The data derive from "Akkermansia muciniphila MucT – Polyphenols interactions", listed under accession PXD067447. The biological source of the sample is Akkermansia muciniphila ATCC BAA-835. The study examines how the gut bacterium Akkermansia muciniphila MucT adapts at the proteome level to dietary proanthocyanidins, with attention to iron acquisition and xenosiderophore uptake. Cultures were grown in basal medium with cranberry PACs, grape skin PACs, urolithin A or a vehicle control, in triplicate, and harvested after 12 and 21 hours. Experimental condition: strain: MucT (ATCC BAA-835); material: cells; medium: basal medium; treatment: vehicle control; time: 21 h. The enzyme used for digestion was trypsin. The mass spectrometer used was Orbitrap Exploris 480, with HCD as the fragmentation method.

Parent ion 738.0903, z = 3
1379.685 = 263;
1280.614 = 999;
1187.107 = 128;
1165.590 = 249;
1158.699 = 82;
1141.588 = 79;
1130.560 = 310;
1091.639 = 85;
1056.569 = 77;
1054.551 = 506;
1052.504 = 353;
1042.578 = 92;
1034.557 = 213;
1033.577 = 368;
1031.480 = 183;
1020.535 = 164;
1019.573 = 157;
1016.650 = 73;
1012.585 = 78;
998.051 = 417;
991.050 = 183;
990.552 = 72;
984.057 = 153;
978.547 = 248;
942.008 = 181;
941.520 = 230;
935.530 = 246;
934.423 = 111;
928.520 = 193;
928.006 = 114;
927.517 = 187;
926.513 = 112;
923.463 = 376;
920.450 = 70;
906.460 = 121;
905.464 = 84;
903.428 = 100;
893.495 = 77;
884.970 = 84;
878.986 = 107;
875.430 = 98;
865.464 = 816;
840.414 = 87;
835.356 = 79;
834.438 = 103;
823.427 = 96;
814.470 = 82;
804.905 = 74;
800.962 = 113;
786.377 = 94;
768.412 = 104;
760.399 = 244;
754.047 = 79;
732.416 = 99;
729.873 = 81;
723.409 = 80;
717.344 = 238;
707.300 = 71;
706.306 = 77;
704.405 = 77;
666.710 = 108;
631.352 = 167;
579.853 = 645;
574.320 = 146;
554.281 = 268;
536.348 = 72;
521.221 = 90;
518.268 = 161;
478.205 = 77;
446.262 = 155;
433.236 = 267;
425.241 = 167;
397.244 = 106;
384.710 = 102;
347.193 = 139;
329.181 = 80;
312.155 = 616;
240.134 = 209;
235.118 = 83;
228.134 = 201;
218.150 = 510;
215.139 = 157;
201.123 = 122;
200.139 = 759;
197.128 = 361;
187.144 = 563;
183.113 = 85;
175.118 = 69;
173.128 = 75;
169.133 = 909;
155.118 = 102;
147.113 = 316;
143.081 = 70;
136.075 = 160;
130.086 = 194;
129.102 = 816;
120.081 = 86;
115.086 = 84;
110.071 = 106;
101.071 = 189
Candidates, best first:
* TLQLERTPDSPFIRNLLAK (99%)
Precursor mass error: +5.2 ppm
Matched intensity: 37%
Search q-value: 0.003
Neutral mass: 2211.249 Da
Peak annotations: imm Q (101.071), imm F (120.081), y1-H2O (129.102), y1-NH3 (130.086), y1 (147.113), a2 (187.144), b2-H2O (197.128), y2-H2O (200.139), y2-NH3 (201.123), b2 (215.139), y2 (218.150), y10 2+ (579.853), y17 3+ (666.710), y18 3+ (704.405), b6-H2O (723.409), prec-NH3 3+ (732.416), y14 2+ (814.470), y15 2+ (878.986), b15 2+ (884.970), y16 2+ (935.530), b16 2+ (941.520), y17-H2O 2+ (990.552), y17-NH3 2+ (991.050), b17 2+ (998.051), b18 2+ (1033.577), b9 (1054.551), b10 (1141.588), y10 (1158.699)
Likely co-fragmented peptide: NIGYLTDVHPKDAPGEKPSAPIADLILPHLGANTR/5 at m/z 739.00, with y1 (175.118), b2 (228.134), y5 (518.268), y6 (631.352), y7 (768.412), y8 (865.464), y9 (978.547), y10 (1091.639)